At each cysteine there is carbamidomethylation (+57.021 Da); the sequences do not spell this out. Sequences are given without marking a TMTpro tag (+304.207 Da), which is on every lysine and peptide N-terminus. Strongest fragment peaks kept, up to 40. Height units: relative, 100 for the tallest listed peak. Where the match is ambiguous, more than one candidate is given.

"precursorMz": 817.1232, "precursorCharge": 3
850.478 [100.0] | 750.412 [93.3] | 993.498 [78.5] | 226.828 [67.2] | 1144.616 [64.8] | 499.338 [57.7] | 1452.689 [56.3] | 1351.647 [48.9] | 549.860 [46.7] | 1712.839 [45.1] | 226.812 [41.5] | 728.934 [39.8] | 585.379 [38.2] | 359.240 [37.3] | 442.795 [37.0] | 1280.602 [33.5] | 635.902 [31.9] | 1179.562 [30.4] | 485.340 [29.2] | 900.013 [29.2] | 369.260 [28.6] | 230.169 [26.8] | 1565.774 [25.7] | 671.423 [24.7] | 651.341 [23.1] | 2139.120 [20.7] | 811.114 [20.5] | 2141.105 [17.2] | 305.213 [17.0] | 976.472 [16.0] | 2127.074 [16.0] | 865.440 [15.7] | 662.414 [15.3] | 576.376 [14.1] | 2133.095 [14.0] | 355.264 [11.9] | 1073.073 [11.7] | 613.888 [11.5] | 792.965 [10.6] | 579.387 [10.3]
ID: KFLTATADQDVYEALR
Match confidence: confident
Mods: only the fixed ones; Molecular formula: C98[13C]14H179N23[15N]4O33; Calculated mass: 2448.3510 Da; Precursor error: -1.3 ppm; Share of listed intensity explained: 76%; From protein: Pyruvate dehydrogenase E1 component (ace, Q6MQR6); Position in protein: 303-318; Species: Bdellovibrio bacteriovorus; Order taken from the database: Y12-E13, A14-R16
Matched peaks:
- tag ion, 305.213
- y3, 359.240
- b1++, 369.260
- b2++, 442.795
- b3++, 499.338
- b4++, 549.860
- b5-H2O++, 576.376
- b5++, 585.379
- b6++, 635.902
- y5, 651.341
- b7-H2O++, 662.414
- b7++, 671.423
- b8++, 728.934
- y6, 750.412
- b9++, 792.965
- precursor-H2O+++, 811.114
- b10++, 850.478
- y7, 865.440
- b11++, 900.013
- y8-NH3, 976.472
- y8, 993.498
- b14-NH3++, 1073.073
- y10, 1179.562
- y11, 1280.602
- y12, 1351.647
- y13, 1452.689
- y14, 1565.774
- y15, 1712.839

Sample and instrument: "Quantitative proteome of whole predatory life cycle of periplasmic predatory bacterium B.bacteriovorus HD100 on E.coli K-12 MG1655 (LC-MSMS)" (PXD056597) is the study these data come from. Sample from Bdellovibrio bacteriovorus HD100. Sample details: strain: HD100 and K-12 MG1655; material: cell pellet; genotype: wild type; medium: Ca/HEPES buffer. Enzyme used for proteolysis: trypsin. Acquired on Orbitrap Fusion Lumos.